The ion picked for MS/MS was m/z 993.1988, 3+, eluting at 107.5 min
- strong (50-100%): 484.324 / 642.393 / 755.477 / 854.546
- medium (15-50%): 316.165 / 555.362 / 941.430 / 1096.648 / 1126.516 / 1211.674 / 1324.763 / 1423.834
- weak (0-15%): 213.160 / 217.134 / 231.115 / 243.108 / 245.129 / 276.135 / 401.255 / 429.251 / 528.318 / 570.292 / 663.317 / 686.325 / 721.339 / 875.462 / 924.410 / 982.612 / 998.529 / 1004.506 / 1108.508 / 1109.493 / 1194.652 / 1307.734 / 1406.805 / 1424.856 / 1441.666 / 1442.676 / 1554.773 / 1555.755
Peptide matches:
1. FGAYTSSNIGQPFAIVLDNQVISAPVIR (near certain)
Mods: none | Bond coverage: 14 of 27 | Protein: Protein translocase subunit SecD (secD, A1B1X3) | Location: 311-338 | Protein's organism: Paracoccus denitrificans
Peaks accounted for: 755.48 y(7)+, 642.39 y(6)+, 484.32 y(4)+, 854.55 y(8)+, 1126.52 b(11)+, 1211.67 y(11)+, 1324.76 y(12)+, 555.36 y(5)+, 316.17 PFA internal, 941.43 b(9)+, 1096.65 y(10)+, 1423.83 y(13)+, 217.13 PF-CO internal, 1109.49 b(11)-NH3+, 1442.68 b(14)+ iso1, 1441.67 b(14)+, 982.61 y(9)+, 245.13 PF internal, 429.25 PFAI internal, 1194.65 y(11)-NH3+, 1307.73 y(12)-NH3+, 1108.51 b(11)-H2O+, 276.14 b(3)+, 528.32 PFAIV internal, 1554.77 b(15)+, 213.16 IV internal, 924.41 b(9)-NH3+, 1406.81 y(13)-NH3+, 243.11 NQ internal

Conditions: Organism(s): Paracoccus denitrificans SD1. Sample conditions: material: cells. The enzyme used for digestion was trypsin. Peptides were fragmented with HCD and the spectra were recorded on Orbitrap Exploris 480.